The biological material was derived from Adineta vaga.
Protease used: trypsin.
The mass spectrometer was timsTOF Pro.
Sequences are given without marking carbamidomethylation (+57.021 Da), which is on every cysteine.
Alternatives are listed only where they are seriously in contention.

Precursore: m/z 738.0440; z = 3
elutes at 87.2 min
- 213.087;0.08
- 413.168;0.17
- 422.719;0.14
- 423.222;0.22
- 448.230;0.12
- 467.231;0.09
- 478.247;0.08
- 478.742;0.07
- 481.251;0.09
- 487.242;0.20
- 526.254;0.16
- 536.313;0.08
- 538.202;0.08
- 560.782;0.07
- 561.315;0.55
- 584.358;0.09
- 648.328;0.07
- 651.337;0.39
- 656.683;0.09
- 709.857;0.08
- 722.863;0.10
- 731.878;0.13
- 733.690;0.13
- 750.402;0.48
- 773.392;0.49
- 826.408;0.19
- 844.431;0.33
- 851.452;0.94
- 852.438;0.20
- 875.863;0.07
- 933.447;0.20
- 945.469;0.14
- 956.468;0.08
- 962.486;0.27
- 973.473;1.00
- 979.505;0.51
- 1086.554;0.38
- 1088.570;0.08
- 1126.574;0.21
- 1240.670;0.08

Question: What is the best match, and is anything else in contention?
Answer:
1. RAYGLPDAELFQTVDLFEK | high

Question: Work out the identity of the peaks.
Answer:
ion	m/z
b9	973.473
y7	851.452
b5	561.315
y8	979.505
b7	773.392
y6	750.402
y5	651.337
b10	1086.554
b8	844.431
y8-NH3	962.486
y3	423.222
y9	1126.574
b9²⁺	487.242
y14²⁺	826.408
int(PDAE)	413.168
int(PDAEL)	526.254
b8²⁺	422.719
b13²⁺	731.878
b4	448.230
b13-H2O²⁺	722.863
y8-H2O²⁺	481.251
y4	536.313
int(PD)	213.087

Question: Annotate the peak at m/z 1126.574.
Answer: The peak at m/z 1126.574 is the ion y9, which here means the last 9 residues (FQTVDLFEK), charge 1+.

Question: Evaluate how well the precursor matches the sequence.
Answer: The m/z calculates to 738.0477, so the error is -5.0 ppm.

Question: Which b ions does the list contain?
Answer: b4, b5, b7, b8, b9, b10 and b13.

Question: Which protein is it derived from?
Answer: Calponin-homology (CH) domain-containing protein (EDS130_LOCUS12131, A0A814CUG7, Adineta ricciae), residues 415 to 433; number of other genes with the same peptide: 10.